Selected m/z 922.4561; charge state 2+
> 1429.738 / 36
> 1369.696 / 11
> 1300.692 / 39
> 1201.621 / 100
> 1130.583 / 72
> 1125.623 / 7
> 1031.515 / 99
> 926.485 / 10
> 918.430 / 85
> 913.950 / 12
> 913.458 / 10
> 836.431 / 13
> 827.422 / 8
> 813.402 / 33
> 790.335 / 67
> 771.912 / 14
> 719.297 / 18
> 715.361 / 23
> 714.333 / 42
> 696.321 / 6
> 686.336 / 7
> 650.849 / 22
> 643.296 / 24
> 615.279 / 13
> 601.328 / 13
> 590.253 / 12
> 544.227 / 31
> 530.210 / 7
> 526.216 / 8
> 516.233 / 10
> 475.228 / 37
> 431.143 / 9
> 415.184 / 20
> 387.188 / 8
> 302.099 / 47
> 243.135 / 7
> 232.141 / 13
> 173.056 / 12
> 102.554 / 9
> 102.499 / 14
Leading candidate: GDEIEVAVIKAEDNEGR
Estimated confidence: confident
PTMs: none | Precursor mass error: +0.9 ppm | Matched intensity: 92% | Order not shown by the fragments: G1-D2, N14-E15, G16-R17
Fragment ions:
- b2, 173.056
- y2, 232.141
- internal-EI, 243.135
- b3, 302.099
- a4, 387.188
- b4, 415.184
- y4, 475.228
- a5, 516.233
- b5-H2O, 526.216
- b5, 544.227
- y5, 590.253
- b6, 643.296
- y12^2, 650.849
- a7, 686.336
- b7-H2O, 696.321
- b7, 714.333
- y6, 719.297
- y14^2, 771.912
- y7, 790.335
- b8, 813.402
- y15-H2O^2, 827.422
- y15^2, 836.431
- precursor-H2O^2, 913.458
- precursor-NH3^2, 913.950
- y8, 918.430
- b9, 926.485
- y9, 1031.515
- b11, 1125.623
- y10, 1130.583
- y11, 1201.621
- y12, 1300.692
- b13, 1369.696
- y13, 1429.738

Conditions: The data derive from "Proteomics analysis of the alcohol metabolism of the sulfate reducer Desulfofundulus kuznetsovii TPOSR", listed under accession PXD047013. The sample material stems from Desulfofundulus sp. TPOSR. The sample: strain: TPOSR (DSM 110707); genome: GCF_011393055.1; material: cells; treatment: lactate (20 mM) as electron donor; time: mid-exponential phase. Digestion of the proteins employed trypsin. Spectra were acquired by HCD fragmentation; the instrument was Orbitrap Exploris 480.